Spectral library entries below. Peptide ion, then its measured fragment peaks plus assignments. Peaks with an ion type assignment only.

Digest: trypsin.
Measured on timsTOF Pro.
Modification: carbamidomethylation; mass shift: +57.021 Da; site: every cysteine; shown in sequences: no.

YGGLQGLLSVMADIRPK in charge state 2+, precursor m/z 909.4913
278.112 18 b_3
363.204 46 a_4
391.202 57 b_4
400.266 18 y_3
502.232 26 b_5-NH3
513.349 100 y_4
519.257 40 b_5
628.377 47 y_5
661.369 42 a_7
689.361 47 b_7
699.406 35 y_6
830.448 68 y_7
998.541 39 y_9-H2O
1016.560 61 y_9
1129.654 37 y_10
P(correct): 99%